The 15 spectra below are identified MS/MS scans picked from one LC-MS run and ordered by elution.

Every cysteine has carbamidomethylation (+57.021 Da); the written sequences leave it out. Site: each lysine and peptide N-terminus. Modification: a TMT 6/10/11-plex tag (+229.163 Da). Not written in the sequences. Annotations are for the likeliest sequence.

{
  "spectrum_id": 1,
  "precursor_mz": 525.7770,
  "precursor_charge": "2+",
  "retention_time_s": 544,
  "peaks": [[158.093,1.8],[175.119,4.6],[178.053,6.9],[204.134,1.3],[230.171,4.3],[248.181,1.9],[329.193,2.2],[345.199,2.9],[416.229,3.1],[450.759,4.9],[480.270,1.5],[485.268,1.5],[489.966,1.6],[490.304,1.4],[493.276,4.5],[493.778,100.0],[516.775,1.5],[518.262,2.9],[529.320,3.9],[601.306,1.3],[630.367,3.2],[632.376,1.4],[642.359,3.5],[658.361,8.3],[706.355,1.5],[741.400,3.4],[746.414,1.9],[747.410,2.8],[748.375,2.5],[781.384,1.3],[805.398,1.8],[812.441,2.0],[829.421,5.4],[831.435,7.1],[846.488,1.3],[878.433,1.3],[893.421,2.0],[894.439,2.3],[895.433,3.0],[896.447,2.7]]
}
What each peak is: y1-NH3 (158.093), y1 (175.119), intact tag (230.171), y3-CH4SO (329.193), b1 (345.199), p-CH4SO++ (493.778), p-H2O++ (516.775), b3 (529.320), a4 (630.367), y6-CH4SO (642.359), b4 (658.361), y6 (706.355), b5-CH4SO (741.400), b5 (805.398)
Best match: DALEM(+15.99)AR (prob. 0.90)
Modified residues: oxidation on M5 | Bonds covered: 5 of 6

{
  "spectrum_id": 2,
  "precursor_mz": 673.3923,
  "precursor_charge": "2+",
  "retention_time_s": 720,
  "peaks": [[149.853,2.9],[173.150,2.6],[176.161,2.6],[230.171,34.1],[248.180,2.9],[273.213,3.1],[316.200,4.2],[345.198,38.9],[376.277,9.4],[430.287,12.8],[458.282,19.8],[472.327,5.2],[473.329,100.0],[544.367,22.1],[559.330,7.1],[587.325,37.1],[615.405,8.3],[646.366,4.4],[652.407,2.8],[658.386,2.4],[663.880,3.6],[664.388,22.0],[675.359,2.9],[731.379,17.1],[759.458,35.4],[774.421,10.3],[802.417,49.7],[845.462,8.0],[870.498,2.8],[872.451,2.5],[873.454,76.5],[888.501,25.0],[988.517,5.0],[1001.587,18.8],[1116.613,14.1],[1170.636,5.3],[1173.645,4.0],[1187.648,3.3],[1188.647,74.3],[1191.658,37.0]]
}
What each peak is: intact tag (230.171), b1 (345.198), y1 (376.277), a2 (430.287), b2 (458.282), y2 (473.329), y3 (544.367), a3 (559.330), b3 (587.325), y4 (615.405), p-H2O++ (664.388), b5 (731.379), y6 (759.458), a6 (774.421), b6 (802.417), a7 (845.462), y7-H2O (870.498), b7 (873.454), y7 (888.501), y8 (1001.587)
Best match: DIESGAAPK (prob. 0.99)
Modified residues: only the fixed ones | Bonds covered: 7 of 8

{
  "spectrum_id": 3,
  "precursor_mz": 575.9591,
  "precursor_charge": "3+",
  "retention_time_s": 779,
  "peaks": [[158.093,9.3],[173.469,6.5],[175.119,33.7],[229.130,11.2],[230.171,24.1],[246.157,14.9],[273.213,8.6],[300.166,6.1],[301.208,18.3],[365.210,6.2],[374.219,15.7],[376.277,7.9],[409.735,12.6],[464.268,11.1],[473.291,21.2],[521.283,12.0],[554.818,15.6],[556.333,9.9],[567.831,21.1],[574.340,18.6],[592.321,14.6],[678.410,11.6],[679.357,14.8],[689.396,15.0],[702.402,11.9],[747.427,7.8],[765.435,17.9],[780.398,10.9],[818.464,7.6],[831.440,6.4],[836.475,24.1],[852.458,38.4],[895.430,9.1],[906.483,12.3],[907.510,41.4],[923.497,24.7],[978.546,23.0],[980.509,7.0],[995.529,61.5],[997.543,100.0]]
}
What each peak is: y1-NH3 (158.093), y1 (175.119), intact tag (230.171), b2 (374.219), b3 (473.291), y4 (521.283), b4-H2O (556.333), b4 (574.340), y5 (592.321), y6 (679.357), b5 (702.402), y7 (780.398), b6 (831.440), y8 (895.430)
Best match: GSVTQEDTSAFAQR (prob. 0.99)
Modified residues: only the fixed ones | Bonds covered: 10 of 13

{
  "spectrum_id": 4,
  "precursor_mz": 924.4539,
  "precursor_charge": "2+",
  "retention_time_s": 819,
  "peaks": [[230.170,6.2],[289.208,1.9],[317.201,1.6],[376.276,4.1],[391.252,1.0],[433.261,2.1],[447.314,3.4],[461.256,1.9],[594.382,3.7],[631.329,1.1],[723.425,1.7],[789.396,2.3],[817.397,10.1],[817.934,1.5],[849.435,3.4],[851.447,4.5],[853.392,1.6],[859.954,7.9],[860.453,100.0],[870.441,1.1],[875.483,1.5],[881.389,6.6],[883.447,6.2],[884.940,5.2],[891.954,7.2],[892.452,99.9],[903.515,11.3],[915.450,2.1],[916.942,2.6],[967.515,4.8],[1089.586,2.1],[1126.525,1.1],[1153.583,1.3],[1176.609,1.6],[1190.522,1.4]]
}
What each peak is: intact tag (230.170), a1 (289.208), b1 (317.201), y1 (376.276), a3 (433.261), y2 (447.314), b3 (461.256), y3 (594.382), b5-CH4SO (631.329), y4 (723.425), a7 (853.392), b7 (881.389), p-CH4SO++ (892.452), y6-CH4SO (903.515), p-H2O++ (915.450), y6 (967.515), y8-CH4SO (1089.586), y8 (1153.583), y9-CH4SO (1176.609), b10-CH4SO (1190.522)
Best match: SGSM(+15.99)SGEPM(+15.99)EFAK (prob. 0.90)
Modified residues: oxidation on M4 and oxidation on M9 | Bonds covered: 8 of 12

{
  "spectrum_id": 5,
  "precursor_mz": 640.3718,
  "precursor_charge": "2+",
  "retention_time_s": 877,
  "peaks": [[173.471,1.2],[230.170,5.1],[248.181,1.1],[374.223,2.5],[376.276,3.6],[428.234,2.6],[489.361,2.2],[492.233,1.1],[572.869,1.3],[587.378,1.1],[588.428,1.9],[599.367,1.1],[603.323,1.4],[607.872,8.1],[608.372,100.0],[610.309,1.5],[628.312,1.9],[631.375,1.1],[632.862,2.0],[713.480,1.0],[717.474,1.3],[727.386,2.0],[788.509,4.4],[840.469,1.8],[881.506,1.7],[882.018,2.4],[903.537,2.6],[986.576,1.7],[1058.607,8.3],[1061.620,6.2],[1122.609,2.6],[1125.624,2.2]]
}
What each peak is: intact tag (230.170), y1 (376.276), b2-CH4SO (428.234), y2 (489.361), b2 (492.233), y3 (588.428), p-CH4SO++ (608.372), b4-CH4SO (628.312), y4 (717.474), b5-CH4SO (727.386), y5 (788.509), b6-CH4SO (840.469), y6 (903.537)
Best match: M(+15.99)DAEVLK (prob. 0.90)
Modified residues: oxidation on M1 | Bonds covered: 6 of 6

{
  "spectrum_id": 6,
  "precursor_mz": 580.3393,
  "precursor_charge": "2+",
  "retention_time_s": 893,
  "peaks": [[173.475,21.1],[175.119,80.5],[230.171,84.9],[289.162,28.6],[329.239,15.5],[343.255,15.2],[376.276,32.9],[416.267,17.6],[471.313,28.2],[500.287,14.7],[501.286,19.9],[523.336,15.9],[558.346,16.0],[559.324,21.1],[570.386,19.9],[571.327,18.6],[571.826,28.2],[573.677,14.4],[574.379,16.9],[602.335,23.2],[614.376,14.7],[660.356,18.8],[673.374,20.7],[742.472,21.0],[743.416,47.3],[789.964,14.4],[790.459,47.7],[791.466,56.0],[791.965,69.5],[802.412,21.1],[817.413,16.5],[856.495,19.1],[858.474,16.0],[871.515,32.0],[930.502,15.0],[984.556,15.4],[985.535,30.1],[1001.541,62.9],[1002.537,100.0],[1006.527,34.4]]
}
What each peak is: y1 (175.119), intact tag (230.171), y2 (289.162), b1 (343.255), b2 (471.313), b3 (558.346), p-H2O++ (571.327), p-NH3++ (571.826), y5 (602.335), b5 (742.472), y7 (817.413), b6 (871.515), b7 (985.535)
Best match: LQSLAENR (prob. 0.90)
Modified residues: only the fixed ones | Bonds covered: 6 of 7

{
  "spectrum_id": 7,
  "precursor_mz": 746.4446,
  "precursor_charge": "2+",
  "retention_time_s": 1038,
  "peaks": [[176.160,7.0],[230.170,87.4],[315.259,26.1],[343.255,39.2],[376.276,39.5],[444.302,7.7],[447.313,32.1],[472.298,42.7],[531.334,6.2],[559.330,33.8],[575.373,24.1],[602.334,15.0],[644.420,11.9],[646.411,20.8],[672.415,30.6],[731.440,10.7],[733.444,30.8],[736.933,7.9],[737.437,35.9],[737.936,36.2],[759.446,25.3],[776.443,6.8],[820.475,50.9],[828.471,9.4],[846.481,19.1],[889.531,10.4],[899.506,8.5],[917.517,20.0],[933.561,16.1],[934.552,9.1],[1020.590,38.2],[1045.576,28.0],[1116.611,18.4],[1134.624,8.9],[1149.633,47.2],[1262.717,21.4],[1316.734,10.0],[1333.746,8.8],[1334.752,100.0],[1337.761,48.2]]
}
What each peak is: intact tag (230.170), a1 (315.259), b1 (343.255), y1 (376.276), a2 (444.302), y2 (447.313), b2 (472.298), a3 (531.334), b3 (559.330), y3 (575.373), a4 (644.420), y4 (646.411), b4 (672.415), y5 (733.444), p-H2O++ (737.437), p-NH3++ (737.936), b5 (759.446), y6 (820.475), b6-H2O (828.471), b6 (846.481), b7-H2O (899.506), b7 (917.517), y7 (933.561), y8 (1020.590), b8 (1045.576), b9 (1116.611), y9 (1149.633)
Best match: IESLSSAQAK (prob. 0.99)
Modified residues: only the fixed ones | Bonds covered: 9 of 9

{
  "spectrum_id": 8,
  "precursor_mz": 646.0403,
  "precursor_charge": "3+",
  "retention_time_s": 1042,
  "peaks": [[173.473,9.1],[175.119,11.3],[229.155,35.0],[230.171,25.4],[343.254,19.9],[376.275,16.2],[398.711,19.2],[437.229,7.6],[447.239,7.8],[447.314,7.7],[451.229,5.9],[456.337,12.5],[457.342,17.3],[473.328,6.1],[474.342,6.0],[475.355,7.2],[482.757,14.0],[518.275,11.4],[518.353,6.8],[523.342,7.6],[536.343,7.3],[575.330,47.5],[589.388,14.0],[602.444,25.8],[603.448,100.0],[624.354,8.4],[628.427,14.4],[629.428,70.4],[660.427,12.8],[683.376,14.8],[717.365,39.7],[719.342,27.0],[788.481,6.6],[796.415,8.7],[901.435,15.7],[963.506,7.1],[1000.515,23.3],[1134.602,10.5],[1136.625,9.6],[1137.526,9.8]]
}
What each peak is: intact tag (230.171), y1 (376.275), b5++ (398.711), b6++ (447.239), y2 (447.314), b7++ (482.757), b8++ (518.275), y3 (518.353), y4 (589.388), y5 (660.427), y6 (788.481), b5 (796.415)
Best match: DLSHNPAALQAAAAK (prob. 0.98)
Modified residues: only the fixed ones | Bonds covered: 10 of 14

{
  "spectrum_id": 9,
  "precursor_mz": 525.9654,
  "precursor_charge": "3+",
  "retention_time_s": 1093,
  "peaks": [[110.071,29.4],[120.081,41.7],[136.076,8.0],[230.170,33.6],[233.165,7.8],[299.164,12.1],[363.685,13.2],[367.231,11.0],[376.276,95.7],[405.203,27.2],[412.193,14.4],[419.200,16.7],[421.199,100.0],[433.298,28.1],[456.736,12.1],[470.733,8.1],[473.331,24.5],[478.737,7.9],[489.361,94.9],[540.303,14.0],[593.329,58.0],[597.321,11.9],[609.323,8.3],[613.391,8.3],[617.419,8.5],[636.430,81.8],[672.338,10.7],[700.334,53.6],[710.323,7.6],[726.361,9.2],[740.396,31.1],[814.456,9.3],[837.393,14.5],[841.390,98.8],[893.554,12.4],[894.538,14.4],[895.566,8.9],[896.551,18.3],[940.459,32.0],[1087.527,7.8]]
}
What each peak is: imm(H) (110.071), imm(F) (120.081), intact tag (230.170), b3++ (299.164), b4++ (363.685), b1 (367.231), y1 (376.276), b5-H2O++ (412.193), b5++ (421.199), b6++ (470.733), y2 (489.361), b3 (597.321), y3 (636.430), b4 (726.361), b5 (841.390), b6 (940.459), b7 (1087.527)
Best match: HTEEDVFLK (prob. 0.99)
Modified residues: only the fixed ones | Bonds covered: 7 of 8
Likely also present: YFCHFCGK (3+), giving y2 (433.298), b2 (540.303), y3 (593.329), b3 (700.334), y4 (740.396), b4 (837.393)

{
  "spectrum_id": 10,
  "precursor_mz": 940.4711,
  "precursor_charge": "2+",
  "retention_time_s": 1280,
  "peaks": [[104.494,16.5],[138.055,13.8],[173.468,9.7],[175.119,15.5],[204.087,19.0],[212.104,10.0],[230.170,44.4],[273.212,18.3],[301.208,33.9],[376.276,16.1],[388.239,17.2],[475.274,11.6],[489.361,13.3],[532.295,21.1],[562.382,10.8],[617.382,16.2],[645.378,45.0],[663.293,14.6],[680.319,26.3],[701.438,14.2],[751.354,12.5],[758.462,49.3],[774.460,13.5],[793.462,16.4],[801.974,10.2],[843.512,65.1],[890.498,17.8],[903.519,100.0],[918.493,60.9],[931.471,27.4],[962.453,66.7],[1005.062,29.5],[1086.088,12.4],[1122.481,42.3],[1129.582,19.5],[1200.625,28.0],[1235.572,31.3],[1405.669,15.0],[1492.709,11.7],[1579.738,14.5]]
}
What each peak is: y1 (175.119), PN internal (212.104), intact tag (230.170), a1 (273.212), b1 (301.208), b2 (388.239), b3 (475.274), b4 (532.295), a5 (617.382), b5 (645.378), y5-NH3 (663.293), y5 (680.319), y6 (751.354), b6 (758.462), a7 (890.498), b7 (918.493), p-H2O++ (931.471), y8 (962.453), y9 (1122.481), b9 (1129.582), b10 (1200.625), y10 (1235.572), y12 (1405.669), y13 (1492.709), y14 (1579.738)
Best match: ASSGLLCPNAPNMYR (prob. 0.99)
Modified residues: only the fixed ones | Bonds covered: 10 of 14

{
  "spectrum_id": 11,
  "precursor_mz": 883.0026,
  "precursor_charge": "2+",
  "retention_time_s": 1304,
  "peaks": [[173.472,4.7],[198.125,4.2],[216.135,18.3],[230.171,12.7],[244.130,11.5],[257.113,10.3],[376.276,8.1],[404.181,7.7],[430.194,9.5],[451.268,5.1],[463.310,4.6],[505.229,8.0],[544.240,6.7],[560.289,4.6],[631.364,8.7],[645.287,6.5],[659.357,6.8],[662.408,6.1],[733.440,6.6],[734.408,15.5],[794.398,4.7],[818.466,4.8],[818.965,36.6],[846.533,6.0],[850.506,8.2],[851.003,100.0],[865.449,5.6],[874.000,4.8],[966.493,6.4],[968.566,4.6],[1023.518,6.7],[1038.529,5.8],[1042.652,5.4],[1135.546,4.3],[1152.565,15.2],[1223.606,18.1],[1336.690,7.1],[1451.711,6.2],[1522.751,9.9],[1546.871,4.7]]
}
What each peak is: intact tag (230.171), y1 (376.276), y2 (463.310), b4 (560.289), a5 (631.364), b5 (659.357), y4 (662.408), y5 (733.440), y6 (846.533), p-CH4SO++ (851.003), p-H2O++ (874.000), b8-CH4SO (968.566), y8-CH4SO (1042.652)
Best match: DSAGVM(+15.99)ILAAQSK (prob. 0.90)
Modified residues: oxidation on M6 | Bonds covered: 7 of 12

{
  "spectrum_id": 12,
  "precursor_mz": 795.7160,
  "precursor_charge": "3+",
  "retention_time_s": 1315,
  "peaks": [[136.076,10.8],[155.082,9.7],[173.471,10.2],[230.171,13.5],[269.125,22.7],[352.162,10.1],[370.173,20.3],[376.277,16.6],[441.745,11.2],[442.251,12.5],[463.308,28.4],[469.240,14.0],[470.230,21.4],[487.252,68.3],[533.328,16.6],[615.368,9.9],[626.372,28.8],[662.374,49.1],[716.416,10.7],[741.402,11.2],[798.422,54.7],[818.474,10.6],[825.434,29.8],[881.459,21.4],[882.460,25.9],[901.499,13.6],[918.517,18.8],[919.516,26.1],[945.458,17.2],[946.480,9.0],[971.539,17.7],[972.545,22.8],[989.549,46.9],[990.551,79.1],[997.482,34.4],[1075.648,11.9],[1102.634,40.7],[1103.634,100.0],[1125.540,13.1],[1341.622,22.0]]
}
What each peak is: imm(Y) (136.076), intact tag (230.171), y1 (376.277), y2 (463.308), b3 (533.328), y3 (626.372), b4 (662.374), y4 (741.402), y5 (798.422), b5 (825.434), y6-CH4SO (881.459), b6 (882.460), y6 (945.458), b7 (997.482), b8 (1125.540), b10 (1341.622)
Best match: GFVEYGDQTDVM(+15.99)GDYSK (prob. 0.99)
Modified residues: oxidation on M12 | Bonds covered: 13 of 16

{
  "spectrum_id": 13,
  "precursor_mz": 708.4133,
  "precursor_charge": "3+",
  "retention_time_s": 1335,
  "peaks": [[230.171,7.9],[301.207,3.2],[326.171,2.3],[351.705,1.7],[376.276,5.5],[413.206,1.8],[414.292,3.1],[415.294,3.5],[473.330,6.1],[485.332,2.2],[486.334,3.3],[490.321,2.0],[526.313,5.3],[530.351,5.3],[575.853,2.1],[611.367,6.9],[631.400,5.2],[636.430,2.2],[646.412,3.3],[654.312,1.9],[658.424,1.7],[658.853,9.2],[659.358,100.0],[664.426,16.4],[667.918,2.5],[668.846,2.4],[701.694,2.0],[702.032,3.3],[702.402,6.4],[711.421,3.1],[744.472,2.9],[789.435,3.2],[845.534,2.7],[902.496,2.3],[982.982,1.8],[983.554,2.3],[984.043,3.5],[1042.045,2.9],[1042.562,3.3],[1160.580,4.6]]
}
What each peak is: intact tag (230.171), y4++ (351.705), y1 (376.276), y2 (490.321), b5++ (526.313), b6++ (575.853), b7++ (611.367), b8++ (667.918), y4 (702.402), b9++ (711.421), y5 (789.435)
Best match: KYSVDVALSPDNK (prob. 0.99)
Modified residues: only the fixed ones | Bonds covered: 7 of 12

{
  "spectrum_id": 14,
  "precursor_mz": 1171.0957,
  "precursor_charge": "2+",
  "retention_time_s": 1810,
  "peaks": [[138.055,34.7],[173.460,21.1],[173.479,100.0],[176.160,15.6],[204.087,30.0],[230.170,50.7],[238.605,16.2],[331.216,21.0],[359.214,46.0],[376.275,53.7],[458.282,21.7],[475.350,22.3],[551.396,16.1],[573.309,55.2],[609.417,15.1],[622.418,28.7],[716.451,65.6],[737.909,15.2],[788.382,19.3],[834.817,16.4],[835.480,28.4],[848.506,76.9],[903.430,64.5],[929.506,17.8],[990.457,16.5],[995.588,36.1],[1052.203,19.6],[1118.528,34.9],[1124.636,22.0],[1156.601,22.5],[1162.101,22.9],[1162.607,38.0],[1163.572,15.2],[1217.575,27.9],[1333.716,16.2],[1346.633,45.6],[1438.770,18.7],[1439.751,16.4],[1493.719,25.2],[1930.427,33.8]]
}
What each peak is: intact tag (230.170), a1 (331.216), b1 (359.214), y1 (376.275), b2 (458.282), y2 (475.350), b3 (573.309), y3 (622.418), y5 (848.506), b6 (903.430), b7 (990.457), y6 (995.588), b9 (1118.528), y7 (1124.636), p-H2O++ (1162.101), p-NH3++ (1162.607), b10 (1217.575), y10-H2O (1333.716), b11 (1346.633), y11 (1438.770), b12 (1493.719)
Best match: EVDTNDSGAVEFPEFVK (prob. 0.90)
Modified residues: only the fixed ones | Bonds covered: 12 of 16

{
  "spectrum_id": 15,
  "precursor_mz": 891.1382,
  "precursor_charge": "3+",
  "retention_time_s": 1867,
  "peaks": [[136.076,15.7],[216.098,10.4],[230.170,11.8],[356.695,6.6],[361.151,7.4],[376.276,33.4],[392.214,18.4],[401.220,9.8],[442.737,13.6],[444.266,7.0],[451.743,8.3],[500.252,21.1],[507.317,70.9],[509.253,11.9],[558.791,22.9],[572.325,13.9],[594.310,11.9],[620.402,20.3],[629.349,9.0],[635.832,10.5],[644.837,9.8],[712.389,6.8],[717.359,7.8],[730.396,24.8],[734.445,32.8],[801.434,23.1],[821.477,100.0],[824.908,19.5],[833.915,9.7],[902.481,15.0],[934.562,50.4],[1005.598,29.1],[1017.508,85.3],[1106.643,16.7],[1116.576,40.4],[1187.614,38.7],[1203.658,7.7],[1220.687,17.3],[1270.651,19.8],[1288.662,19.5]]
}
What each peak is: imm(Y) (136.076), NT internal (216.098), intact tag (230.170), y1 (376.276), b2 (444.266), y2 (507.317), b4 (572.325), y3 (620.402), b5 (629.349), b6-H2O (712.389), b6 (730.396), y4 (734.445), b7 (801.434), y5 (821.477), b8 (902.481), y6 (934.562), y7 (1005.598), b9 (1017.508), y8 (1106.643), b10 (1116.576), b11 (1187.614), y9-NH3 (1203.658), y9 (1220.687), b12-H2O (1270.651), b12 (1288.662)
Best match: DVGAGTATDVATYNTAISNIMK (prob. 0.99)
Modified residues: only the fixed ones | Bonds covered: 19 of 21

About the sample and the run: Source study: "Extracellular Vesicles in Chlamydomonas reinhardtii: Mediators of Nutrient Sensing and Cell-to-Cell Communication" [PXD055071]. Organism of origin: Chlamydomonas reinhardtii. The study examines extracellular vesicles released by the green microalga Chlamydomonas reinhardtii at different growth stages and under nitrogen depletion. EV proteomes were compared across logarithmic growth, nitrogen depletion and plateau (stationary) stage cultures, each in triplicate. Recorded for this sample: material: extracellular vesicles from culture medium. The sample was digested using trypsin. Fragmentation was carried out by HCD, with Orbitrap Fusion as the instrument.